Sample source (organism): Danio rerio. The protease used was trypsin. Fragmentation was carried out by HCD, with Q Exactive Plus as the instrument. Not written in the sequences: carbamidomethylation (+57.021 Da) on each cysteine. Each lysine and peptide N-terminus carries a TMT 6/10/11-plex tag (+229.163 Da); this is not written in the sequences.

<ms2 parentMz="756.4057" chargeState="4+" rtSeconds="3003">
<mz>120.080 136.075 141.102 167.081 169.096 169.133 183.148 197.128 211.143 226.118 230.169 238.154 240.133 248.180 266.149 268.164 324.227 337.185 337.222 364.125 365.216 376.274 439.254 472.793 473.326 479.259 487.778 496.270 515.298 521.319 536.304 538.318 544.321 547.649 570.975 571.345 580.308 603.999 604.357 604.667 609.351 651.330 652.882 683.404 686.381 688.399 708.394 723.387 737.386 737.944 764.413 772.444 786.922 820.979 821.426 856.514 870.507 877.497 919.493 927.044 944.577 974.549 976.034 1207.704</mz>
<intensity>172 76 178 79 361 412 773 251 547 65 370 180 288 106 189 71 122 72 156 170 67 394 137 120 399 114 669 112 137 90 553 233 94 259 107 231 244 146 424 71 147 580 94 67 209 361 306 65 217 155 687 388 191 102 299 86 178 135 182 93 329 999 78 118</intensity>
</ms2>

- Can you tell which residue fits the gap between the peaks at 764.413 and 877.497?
  It works out to 113.084, which fits leucine or isoleucine (L/I) (residue mass 113.084).

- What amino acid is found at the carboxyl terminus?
  K = lysine.

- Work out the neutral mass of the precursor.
  Take the m/z, subtract 1.00728, multiply what remains by 4, and you get 3021.594 Da.

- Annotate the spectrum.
  376.274,y1+
536.304,y2+
651.330,y3+
764.413,y4+
877.497,y5+
439.254,y5++
974.549,y6+
487.778,y6++
544.321,y7++
944.577,b4+
472.793,b4++
521.319,b5++
737.386,b9++
786.922,b10++
1207.704,b7-H3PO4+
604.357,b7-H3PO4++
652.882,b8-H3PO4++
688.399,b9-H3PO4++
821.426,b11-H3PO4++
919.493,b13-H3PO4++
976.034,b14-H3PO4++
141.102,int PA-CO
169.096,int PA
169.133,int PV-CO
183.148,int IP-CO
197.128,int PV
211.143,int IP
268.164,int PAV
324.227,int IPI
364.125,int VS[+79.9663]P
230.169,whole tag

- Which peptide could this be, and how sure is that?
  VKEEPPS[+79.9663]PAVS[+79.9663]PVIPILDCK [very strong, 99%]

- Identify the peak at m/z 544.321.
  That's y7++ at m/z 544.321, in other words the last 7 residues (IPILDCK), charge 2+.